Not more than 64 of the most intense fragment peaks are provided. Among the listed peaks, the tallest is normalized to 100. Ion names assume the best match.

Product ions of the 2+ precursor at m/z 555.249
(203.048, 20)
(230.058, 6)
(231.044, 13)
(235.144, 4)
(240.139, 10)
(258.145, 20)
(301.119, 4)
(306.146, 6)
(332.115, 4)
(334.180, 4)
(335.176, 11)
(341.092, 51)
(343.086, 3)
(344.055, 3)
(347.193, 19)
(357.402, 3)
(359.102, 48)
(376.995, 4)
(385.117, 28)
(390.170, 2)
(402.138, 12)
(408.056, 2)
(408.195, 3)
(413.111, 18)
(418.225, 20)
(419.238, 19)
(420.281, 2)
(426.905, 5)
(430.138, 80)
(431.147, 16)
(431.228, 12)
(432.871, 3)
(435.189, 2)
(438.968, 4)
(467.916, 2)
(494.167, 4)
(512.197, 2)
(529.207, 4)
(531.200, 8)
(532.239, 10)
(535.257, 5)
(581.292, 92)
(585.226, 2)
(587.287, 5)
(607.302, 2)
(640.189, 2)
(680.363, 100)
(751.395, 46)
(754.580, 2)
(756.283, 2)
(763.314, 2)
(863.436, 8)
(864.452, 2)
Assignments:
347.193 y3+ +AEK
418.225 y4+ +A
581.292 y5+ +Y
680.363 y6+ +V
751.395 y7+ +A
231.044 b2+ +C[Pyro-carbamidomethyl]S
359.102 b3+ +Q
430.138 b4+ +A
529.207 b5+ +V
763.314 b7+ +YA
258.145 y2-H2O+
431.228 y8-H2O++
341.092 b3-H2O+
413.111 b4-NH3+
203.048 a2+
306.146 int(YAA)
435.189 int(YAAE)
Peptide: C[Pyro-carbamidomethyl]SQAVYAAEK
Match confidence: 75%
Also possible: another sequence or form (25%)
Measured neutral mass: 1108.483 Da

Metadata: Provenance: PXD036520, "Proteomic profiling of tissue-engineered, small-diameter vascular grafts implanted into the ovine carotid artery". Biological source: Ovis aries. Digest: trypsin. These spectra were measured on timsTOF Pro.